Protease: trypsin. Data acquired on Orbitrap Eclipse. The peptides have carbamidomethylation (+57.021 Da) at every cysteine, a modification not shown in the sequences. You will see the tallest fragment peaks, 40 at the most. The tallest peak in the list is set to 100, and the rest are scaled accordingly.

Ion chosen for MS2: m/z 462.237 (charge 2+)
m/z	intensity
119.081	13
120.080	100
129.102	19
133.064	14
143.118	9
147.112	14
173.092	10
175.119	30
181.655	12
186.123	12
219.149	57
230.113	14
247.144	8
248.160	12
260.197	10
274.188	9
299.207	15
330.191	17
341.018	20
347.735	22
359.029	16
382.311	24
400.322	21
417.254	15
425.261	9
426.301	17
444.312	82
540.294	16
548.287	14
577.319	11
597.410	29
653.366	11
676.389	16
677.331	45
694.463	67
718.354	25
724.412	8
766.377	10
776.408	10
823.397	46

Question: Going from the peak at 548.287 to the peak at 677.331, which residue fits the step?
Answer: With a residue mass of 129.043, glutamate (E) matches the gap of 129.044.

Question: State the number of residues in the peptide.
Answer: Its length is 7 residues.

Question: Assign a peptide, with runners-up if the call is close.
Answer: FVEEMIR
Assignment confidence: near certain

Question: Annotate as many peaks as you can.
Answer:
ion	m/z
imm. F	120.080
y(1)	175.119
a(2)	219.149
b(2)	247.144
y(4)	548.287
y(5)	677.331
y(6)	776.408